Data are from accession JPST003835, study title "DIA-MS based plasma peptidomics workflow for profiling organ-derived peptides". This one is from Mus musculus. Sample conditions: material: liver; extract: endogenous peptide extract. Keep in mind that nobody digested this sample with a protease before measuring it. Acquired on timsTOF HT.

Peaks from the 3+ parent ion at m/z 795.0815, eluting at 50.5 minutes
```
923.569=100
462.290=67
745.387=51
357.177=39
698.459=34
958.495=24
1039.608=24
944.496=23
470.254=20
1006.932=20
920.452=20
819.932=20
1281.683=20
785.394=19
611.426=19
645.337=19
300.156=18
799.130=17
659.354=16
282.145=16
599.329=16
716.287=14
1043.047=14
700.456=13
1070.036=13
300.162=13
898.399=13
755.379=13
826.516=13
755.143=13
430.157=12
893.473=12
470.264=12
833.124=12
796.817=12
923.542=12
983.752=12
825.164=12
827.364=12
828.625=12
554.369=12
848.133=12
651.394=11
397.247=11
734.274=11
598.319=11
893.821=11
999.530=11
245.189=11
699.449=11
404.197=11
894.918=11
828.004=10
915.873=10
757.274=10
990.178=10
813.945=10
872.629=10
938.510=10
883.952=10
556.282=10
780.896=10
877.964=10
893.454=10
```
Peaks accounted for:
- 245.19: y2
- 611.43: y5
- 698.46: y6
- 826.52: y7
- 923.57: y8
- 462.29: y8^2
- 1281.68: y12
- 819.93: y16^2
- 893.45: y17^2
- 300.16: b3
- 357.18: b4
- 470.26: b5
- 598.32: b6
- 745.39: b7
- 944.50: b9
- 1070.04: b21^2
- 282.15: b3-H2O
- 404.20: internal QFQ
Candidate peptides:
- (ac)-ASVGLQFQASAGDADPQSRPLLL	near certain
Monoisotopic mass: 2382.2179 Da; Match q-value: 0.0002; Residues the ladder does not order: A1-V3, Q8-A9, S10-A11, G12-D15, R19-L21